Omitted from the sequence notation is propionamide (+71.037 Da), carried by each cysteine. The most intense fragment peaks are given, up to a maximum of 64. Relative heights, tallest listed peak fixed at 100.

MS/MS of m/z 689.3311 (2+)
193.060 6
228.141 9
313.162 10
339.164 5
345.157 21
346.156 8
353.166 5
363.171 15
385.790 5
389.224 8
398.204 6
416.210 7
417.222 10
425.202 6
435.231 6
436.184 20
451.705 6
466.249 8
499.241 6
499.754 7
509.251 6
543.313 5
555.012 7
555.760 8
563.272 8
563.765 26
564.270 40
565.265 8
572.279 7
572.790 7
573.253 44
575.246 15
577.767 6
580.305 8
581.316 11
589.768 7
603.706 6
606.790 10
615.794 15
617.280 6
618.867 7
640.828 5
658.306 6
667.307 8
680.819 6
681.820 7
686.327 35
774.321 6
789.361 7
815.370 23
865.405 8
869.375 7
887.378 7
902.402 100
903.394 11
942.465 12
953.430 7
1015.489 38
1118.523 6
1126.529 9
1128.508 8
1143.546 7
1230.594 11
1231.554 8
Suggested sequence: FSQLSELHCDK [confident]
Modified residues: only the fixed ones
Calculated mass: 1376.6395 Da
Matched intensity: 55%
Peptide ends: one end was not made by the enzyme
Interpreted peaks: 345.157 [b3-H2O+] | 363.171 [b3+] | 436.184 [y3+] | 451.705 [y7++] | 499.241 [y8-H2O++] | 563.272 [b5+] | 563.765 [y9-NH3++] | 572.279 [y9++] | 573.253 [y4+] | 606.790 [y10-H2O++] | 615.794 [y10++] | 680.819 [precursor-NH3++] | 686.327 [y5+] | 815.370 [y6+] | 902.402 [y7+] | 942.465 [b8+] | 1015.489 [y8+] | 1126.529 [y9-NH3+] | 1143.546 [y9+] | 1230.594 [y10+] | 1231.554 [b10+]

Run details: This one is from Homo sapiens. Sample details: material: cerebral cortex; clinical group: chronic traumatic encephalopathy; extract: sarkosyl-insoluble fraction. The proteins underwent trypsin digestion. Spectra from timsTOF Pro.